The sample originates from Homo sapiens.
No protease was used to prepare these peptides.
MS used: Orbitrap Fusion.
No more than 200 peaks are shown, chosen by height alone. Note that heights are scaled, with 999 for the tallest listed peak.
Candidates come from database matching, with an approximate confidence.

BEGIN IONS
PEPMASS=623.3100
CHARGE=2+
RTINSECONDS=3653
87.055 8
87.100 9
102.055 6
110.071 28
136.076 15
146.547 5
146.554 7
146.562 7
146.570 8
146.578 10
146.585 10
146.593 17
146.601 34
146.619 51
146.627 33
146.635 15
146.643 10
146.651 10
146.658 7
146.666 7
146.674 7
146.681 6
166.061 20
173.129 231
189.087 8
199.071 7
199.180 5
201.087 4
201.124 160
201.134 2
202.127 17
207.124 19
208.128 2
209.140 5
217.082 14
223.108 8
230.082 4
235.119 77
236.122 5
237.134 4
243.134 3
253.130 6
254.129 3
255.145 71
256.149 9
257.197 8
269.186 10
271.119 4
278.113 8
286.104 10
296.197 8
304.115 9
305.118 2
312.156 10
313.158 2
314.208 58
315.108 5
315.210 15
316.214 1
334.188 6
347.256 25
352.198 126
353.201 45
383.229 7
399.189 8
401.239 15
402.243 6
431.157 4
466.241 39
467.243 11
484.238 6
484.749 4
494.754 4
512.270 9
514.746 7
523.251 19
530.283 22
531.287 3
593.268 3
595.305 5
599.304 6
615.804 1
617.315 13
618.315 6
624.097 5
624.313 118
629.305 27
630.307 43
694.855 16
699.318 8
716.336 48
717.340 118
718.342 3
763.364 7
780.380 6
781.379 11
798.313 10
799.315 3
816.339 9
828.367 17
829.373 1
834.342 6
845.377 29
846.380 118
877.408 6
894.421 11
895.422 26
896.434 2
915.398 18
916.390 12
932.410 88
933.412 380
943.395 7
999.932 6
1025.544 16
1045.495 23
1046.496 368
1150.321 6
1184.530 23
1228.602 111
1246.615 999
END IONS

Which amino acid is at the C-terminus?
It is valine (V).

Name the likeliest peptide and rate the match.
1) SLLSESYNPHV	0.99

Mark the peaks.
y2	255.15
y3	352.20
y4	466.24
y5	629.31
y6	716.34
y7	845.38
y8	932.41
y9	1045.50
y9^2	523.25
b2	201.12
b3	314.21
b4	401.24
b5	530.28
b6	617.32
b7	780.38
b8	894.42
y2-18	237.13
y3-18	334.19
b3-18	296.20
b4-18	383.23
b5-18	512.27
b6-18	599.30
a2	173.13
SES-18 internal	286.10
SES internal	304.12
imm. N	87.06
imm. E	102.06
imm. H	110.07
imm. Y	136.08
b2 iso1	202.13
y2 iso1	256.15
SES internal iso1	305.12
b3 iso1	315.21
b3 iso2	316.21
y3 iso1	353.20
b4 iso1	402.24
y4 iso1	467.24
b5 iso1	531.29
b6 iso1	618.32